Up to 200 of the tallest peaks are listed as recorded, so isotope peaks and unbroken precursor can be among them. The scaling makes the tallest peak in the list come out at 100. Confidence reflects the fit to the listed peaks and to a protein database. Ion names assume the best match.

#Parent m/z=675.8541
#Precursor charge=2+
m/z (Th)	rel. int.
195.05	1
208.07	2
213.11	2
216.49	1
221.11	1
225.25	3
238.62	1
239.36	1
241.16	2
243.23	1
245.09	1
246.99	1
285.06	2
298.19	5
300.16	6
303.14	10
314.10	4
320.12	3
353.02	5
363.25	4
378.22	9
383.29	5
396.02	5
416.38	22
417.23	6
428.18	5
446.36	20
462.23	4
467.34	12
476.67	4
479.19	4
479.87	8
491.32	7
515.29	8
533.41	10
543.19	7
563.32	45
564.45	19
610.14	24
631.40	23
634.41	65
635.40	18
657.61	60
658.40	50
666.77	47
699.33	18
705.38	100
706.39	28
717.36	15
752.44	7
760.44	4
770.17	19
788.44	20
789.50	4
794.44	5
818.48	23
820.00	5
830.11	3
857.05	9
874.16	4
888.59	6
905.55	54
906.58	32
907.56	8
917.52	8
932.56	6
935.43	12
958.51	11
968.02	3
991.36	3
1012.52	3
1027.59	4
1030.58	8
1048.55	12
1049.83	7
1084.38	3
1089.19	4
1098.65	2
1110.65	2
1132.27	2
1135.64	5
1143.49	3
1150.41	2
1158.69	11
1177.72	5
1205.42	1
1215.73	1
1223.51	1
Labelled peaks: y(3)+ = 416.38, y(4)+ = 563.32, y(5)+ = 634.41, y(6)+ = 705.38, y(7)+ = 818.48, y(8)+ = 905.55, y(10)+ = 1135.64, b(5)+ = 446.36, b(8)+ = 717.36, b(9)+ = 788.44, b(10)+ = 935.43, y(8)-NH3+ = 888.59, y(12)-H2O++ = 631.40, b(5)-H2O+ = 428.18, b(6)-H2O+ = 515.29, b(8)-H2O+ = 699.33, b(10)-H2O+ = 917.52, b(12)-H2O+ = 1158.69, a(9)+ = 760.44, b(4)+ or y(2)+ = 303.14, y(9)+ or b(11)+ = 1048.55, p-H2O++ = 666.77, y(3)+ isotope = 417.23, y(4)+ isotope = 564.45, y(5)+ isotope = 635.40, y(6)+ isotope = 706.39, b(9)+ isotope = 789.50, y(8)+ isotope = 906.58
Best candidate: AGSSE(+14.02)SIAAFIQR (confidence 0.85); alternatively none of these (confidence 0.15)
Modifications: methylation on E5; Elemental formula: C58H95N17O20; Error: -0.2 ppm; Share of listed intensity explained: 62%; Cleavages seen: 7 of 12; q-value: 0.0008; Protein: Large proline-rich protein BAG6 (BAG6, P46379); Residues: 720-732; Observed mass: 1349.694 Da

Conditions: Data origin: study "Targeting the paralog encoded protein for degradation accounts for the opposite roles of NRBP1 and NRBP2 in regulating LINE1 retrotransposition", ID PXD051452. Sample source (organism): Homo sapiens. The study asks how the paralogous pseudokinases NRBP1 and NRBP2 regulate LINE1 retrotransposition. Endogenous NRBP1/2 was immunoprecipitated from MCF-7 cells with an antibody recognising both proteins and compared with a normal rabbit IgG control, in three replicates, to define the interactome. Sample conditions: strain: MCF-7; material: cells; extract: immunoprecipitate, in-gel trypsin digest. The enzyme used for digestion was trypsin. Fragment tolerance: 0.5 m/z.